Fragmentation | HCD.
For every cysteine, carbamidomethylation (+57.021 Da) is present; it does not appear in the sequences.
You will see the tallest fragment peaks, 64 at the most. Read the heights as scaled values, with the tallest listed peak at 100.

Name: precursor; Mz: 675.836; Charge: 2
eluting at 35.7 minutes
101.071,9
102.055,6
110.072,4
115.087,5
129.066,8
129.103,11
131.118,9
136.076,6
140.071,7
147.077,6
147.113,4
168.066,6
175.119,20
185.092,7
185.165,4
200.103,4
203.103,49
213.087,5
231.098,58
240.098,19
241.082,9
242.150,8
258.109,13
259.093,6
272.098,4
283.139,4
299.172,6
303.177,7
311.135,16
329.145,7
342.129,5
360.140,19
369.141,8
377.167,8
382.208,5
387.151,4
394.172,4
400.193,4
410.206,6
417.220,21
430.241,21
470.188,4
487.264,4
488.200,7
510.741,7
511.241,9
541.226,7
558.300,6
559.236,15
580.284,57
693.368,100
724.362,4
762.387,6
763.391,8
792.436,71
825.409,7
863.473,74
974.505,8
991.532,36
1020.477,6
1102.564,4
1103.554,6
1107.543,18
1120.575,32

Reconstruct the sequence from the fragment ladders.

The neutral mass is 1349.657 Da for the 2+ precursor at m/z 675.836.

From the C-terminus, the y series, with water plus one proton (19.018) as its origin:
y1 175.119: +156.101 = R
y2 303.177: +128.058 = Q
y3 417.220: +114.043 = N
y4 580.284: +163.064 = Y
y5 693.368: +113.084 = L/I
y6 792.436: +99.068 = V
y7 863.473: +71.037 = A
y8 991.532: +128.059 = Q
y9 1120.575: +129.043 = E
From the last y ion up to MH+: 230.09 = a gap that fits E + T, or M + V (order open)

b ions, from the N-terminus, starting at a proton (1.007):
b2 231.098: +230.091 = a gap that fits E + T, or M + V (order open)
b3 360.140: +129.042 = E
b4 488.200: +128.060 = Q
b5 559.236: +71.036 = A

So far the sequence reads [gap 230.091]EQAVLYNQR, with masses in place of the unread parts. I and L are not distinguished.

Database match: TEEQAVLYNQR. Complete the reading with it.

TE weighs 230.090, for the gap of 230.091.
Whole peptide: calculated 1349.658 Da, measured 1349.657.

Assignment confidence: almost certain, 99%
Assignments: immonium Q at 101.071, immonium E at 102.055, immonium Y at 136.076, y1 at 175.119, internal QA at 200.103, a2 at 203.103, b2-H2O at 213.087, b2 at 231.098, internal EQ-H2O at 240.098, internal EE-H2O at 241.082, internal EQ at 258.109, internal EE at 259.093, internal QAV at 299.172, y2 at 303.177, internal EQA-H2O at 311.135, internal EQA at 329.145, b3-H2O at 342.129, b3 at 360.140, internal EEQ-H2O at 369.141, internal EEQ at 387.151, y3-NH3 at 400.193, y3 at 417.220, b4-H2O at 470.188, b4 at 488.200, b5-H2O at 541.226, b5 at 559.236, y4 at 580.284, y5 at 693.368, y6 at 792.436, y7 at 863.473, y8-NH3 at 974.505, y8 at 991.532, y9-H2O at 1102.564, y9-NH3 at 1103.554, y9 at 1120.575